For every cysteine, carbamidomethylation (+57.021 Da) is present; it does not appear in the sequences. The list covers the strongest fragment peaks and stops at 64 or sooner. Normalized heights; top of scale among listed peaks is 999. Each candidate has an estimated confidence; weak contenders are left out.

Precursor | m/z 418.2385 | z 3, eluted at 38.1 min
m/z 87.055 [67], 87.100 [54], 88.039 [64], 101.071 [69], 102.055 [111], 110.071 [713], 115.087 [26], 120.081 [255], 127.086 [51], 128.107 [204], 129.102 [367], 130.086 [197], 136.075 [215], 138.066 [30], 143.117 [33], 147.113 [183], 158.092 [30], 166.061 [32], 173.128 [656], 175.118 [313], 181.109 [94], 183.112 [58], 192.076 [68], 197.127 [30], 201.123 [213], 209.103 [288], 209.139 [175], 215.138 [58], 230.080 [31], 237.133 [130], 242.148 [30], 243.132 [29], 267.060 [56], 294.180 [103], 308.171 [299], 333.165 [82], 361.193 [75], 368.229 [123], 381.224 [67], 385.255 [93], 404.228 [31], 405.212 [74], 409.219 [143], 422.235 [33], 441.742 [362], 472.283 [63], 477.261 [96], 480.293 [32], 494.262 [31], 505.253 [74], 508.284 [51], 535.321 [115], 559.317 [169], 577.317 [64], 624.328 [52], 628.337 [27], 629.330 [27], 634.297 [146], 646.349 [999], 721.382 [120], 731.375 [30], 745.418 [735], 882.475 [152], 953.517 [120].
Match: VTVAHVSSSPLR
Match probability: 99%
Not ruled out: none
Matched intensity: 65%
Cleavages seen: 10 of 11
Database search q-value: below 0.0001
Taxon: Mytilus edulis
Neutral mass: 1251.694 Da
Residues whose order the peaks leave open: P10-L11
Fragment ions: 110.071 immonium H; 158.092 y1-NH3; 173.128 a2; 175.118 y1; 181.109 AH-CO internal; 183.112 b2-H2O; 201.123 b2; 209.103 AH internal; 209.139 HV-CO internal; 237.133 HV internal; 308.171 VAH internal; 368.229 y3-NH3; 385.255 y3; 409.219 TVAH internal; 441.742 y8 2+; 472.283 y4; 477.261 y9 2+; 480.293 a5; 508.284 b5; 559.317 y5; 577.317 y11 2+; 628.337 y6-H2O; 646.349 y6; 745.418 y7; 882.475 y8; 953.517 y9

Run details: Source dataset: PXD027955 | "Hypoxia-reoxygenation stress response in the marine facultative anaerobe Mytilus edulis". Biological source: Mytilus edulis. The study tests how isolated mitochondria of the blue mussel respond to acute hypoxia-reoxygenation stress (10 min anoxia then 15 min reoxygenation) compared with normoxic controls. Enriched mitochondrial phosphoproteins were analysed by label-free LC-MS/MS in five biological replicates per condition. Conditions of this sample: material: digestive gland mitochondria; extract: phosphoprotein enrichment; treatment: normoxic control. Proteins were digested with trypsin. Instrument = Q Exactive.